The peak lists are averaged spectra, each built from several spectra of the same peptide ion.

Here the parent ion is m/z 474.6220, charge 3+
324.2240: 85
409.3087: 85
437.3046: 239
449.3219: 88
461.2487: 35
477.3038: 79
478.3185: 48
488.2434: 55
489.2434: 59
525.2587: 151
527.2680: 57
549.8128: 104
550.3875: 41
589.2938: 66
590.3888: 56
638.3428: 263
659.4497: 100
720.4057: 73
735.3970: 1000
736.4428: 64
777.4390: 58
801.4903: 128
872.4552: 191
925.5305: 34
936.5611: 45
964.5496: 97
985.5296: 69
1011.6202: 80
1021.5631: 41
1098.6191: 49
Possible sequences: {"PILLLHPLGGYTK": "very strong, 99%"}
Mods: none
Theoretical neutral mass: 1420.8442 Da
Fragment matches: y5 at 525.2587, y6 at 638.3428, y7 at 735.3970, y8 at 872.4552, y9 at 985.5296, y10 at 1098.6191, y10^2+ at 549.8128, b3 at 324.2240, b4 at 437.3046, b5 at 550.3875, b10 at 1011.6202, a4 at 409.3087, internal PLGGY at 488.2434, internal PLGGYT at 589.2938

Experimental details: The sample analysed here came from Zea mays. Fragmentation technique: CID.